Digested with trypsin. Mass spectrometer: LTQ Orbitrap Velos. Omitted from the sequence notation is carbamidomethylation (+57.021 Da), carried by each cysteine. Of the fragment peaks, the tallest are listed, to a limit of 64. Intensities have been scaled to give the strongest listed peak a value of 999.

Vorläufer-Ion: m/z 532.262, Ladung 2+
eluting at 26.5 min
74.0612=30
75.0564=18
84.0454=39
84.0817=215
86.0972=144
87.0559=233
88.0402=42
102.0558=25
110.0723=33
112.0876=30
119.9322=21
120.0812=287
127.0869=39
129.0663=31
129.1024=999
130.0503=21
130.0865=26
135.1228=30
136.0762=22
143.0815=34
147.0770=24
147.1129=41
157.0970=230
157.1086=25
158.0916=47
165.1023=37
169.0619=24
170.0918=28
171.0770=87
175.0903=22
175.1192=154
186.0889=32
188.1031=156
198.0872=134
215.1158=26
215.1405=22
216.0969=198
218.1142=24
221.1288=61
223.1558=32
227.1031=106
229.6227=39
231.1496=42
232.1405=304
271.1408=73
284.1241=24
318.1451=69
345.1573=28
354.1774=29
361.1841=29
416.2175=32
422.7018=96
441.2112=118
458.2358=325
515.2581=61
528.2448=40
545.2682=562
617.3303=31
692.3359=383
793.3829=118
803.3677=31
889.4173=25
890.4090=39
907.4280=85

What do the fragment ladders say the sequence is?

The precursor ion (m/z 532.262, charge 2+) has a neutral mass of 1062.509 Da.

y ladder (C-terminus first), start = water + proton (19.018):
y1 175.1192: +156.1014 = R
y2 232.1405: +57.0213 = G
y3 361.1841: +129.0436 = E
y4 458.2358: +97.0517 = P
y5 545.2682: +87.0324 = S
y6 692.3359: +147.0677 = F
y7 793.3829: +101.0470 = T
y8 907.4280: +114.0451 = N
Intact peptide (MH+) less the final y ion: 156.09 = a gap that fits R, or G + V (order open)

The b ions, taken from the N-terminus, build up from a proton (1.007):
b(n) 157.0970: +156.0897 = a gap that fits R, or G + V (order open)
b(n) 271.1408: +114.0438 = N

Partial sequence: [156.0897]NTFSPEGR.

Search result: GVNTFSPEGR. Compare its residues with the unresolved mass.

Gap 156.0897 -> GV (156.090)
Calculated mass 1062.509 Da; observed 1062.509 Da.

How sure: almost certain, 99%
Marked peaks: 175.1192 -> y1 | 232.1405 -> y2 | 361.1841 -> y3 | 458.2358 -> y4 | 545.2682 -> y5 | 692.3359 -> y6 | 793.3829 -> y7 | 907.4280 -> y8 | 157.0970 -> b2 | 271.1408 -> b3 | 157.1086 -> y1-H2O | 158.0916 -> y1-NH3 | 215.1158 -> y2-NH3 | 441.2112 -> y4-NH3 | 528.2448 -> y5-NH3 | 890.4090 -> y8-NH3 | 354.1774 -> b4-H2O | 129.1024 -> a2 | 188.1031 -> int NT-CO | 198.0872 -> int NT-H2O | 216.0969 -> int NT | 227.1031 -> int PE | 284.1241 -> int PEG | 74.0612 -> Imm-T | 84.0454 -> Imm-E-H2O | 87.0559 -> Imm-N | 102.0558 -> Imm-E | 112.0876 -> Imm-R-NH3 | 120.0812 -> Imm-F